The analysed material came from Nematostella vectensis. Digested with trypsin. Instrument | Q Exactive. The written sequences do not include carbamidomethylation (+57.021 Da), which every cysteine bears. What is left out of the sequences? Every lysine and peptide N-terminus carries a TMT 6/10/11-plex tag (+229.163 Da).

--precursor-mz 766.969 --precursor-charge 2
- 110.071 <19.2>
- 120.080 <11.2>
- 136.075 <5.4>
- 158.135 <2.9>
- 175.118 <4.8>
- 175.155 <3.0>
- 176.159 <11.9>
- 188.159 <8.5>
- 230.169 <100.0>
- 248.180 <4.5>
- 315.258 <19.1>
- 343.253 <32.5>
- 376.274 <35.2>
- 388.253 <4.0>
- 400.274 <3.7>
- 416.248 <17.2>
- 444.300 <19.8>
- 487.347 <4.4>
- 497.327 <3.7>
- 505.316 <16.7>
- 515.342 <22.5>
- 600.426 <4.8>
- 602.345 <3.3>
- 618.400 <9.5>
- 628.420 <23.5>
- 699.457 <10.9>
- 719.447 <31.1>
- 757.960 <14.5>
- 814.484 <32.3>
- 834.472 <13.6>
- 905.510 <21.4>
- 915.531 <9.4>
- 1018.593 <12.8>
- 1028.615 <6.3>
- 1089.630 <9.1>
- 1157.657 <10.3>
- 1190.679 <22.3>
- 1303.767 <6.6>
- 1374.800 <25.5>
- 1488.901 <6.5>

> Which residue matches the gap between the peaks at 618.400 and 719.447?
The separation is 101.047, consistent with threonine (T) at residue mass 101.048.

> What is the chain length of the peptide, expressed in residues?
A total of 10 residues.

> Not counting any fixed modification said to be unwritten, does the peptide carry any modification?
No modification to report.

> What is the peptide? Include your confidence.
LTALADTLEK
Assignment confidence: 99%
Other candidates: n/a

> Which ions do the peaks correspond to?
cleaved tag at 230.17, a1 at 315.26, b1 at 343.25, y1 at 376.27, b2 at 444.30, a3 at 487.35, b3-H2O at 497.33, y2 at 505.32, b3 at 515.34, a4 at 600.43, y3 at 618.40, b4 at 628.42, b5 at 699.46, y4 at 719.45, precursor-H2O^2 at 757.96, b6 at 814.48, y5 at 834.47, y6 at 905.51, b7 at 915.53, y7 at 1018.59, b8 at 1028.62, y8 at 1089.63, b9 at 1157.66, y9 at 1190.68

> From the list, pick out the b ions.
b1, b2, b3, b4, b5, b6, b7, b8 and b9.